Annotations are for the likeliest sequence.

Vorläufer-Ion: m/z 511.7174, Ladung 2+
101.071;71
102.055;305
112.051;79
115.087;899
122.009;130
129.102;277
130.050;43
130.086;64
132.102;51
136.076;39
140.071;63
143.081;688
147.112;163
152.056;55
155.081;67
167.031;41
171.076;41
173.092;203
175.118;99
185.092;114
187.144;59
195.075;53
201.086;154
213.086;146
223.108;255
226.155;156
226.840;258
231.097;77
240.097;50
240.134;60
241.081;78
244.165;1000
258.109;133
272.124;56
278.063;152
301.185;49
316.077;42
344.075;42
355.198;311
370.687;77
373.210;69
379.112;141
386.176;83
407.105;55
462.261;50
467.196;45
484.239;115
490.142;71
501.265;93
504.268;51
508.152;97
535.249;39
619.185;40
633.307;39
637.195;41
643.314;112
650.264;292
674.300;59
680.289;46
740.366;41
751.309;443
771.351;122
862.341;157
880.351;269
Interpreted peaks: 244.165 y2, 115.087 a2, 143.081 b2, 751.309 y6, 355.198 y3-H2O, 102.055 immonium E, 650.264 y5, 129.102 y1-H2O, 880.351 y7, 173.092 AE-CO internal, 147.112 y1, 862.341 y7-H2O, 226.155 y2-H2O, 201.086 AE internal, 278.063 C[Methylthio]Q internal, 213.086 ET-H2O internal, 379.112 TC[Methylthio]Q internal, 258.109 QE internal, 484.239 y4-NH3, 508.152 ETC[Methylthio]Q internal, 501.265 y4, 231.097 ET internal, 101.071 immonium Q, 373.210 y3, 130.086 y1-NH3, 272.124 b3, 407.105 C[Methylthio]QE internal, 240.097 QE-H2O internal, 467.196 y8-H2O++
Top hit: AAETC[Methylthio]QEPK
Estimated confidence: 99%
Molecular formula: C40H67N11O16S2 | Error: -0.6 ppm | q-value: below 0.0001 | Protein: NADH dehydrogenase [ubiquinone] 1 alpha subcomplex assembly factor 4 (NDUFAF4, Q9P032) | Protein positions: 83-91

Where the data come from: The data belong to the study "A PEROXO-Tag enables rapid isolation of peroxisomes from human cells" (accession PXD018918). The sample under study is from Homo sapiens. The study introduces a peroxisome-targeted 3XHA epitope tag (PEROXO-Tag) and an anti-HA immunoprecipitation workflow for rapid isolation of peroxisomes from HEK293T cells, characterised by proteomics. Sample conditions: strain: HEK293T; material: whole-cell lysate; extract: none (whole-cell digest); pool: Control-PEROXO and HA-PEROXO cells combined, high pH fractionated. The peptides come from proteins digested with trypsin. Measured on Q Exactive HF-X.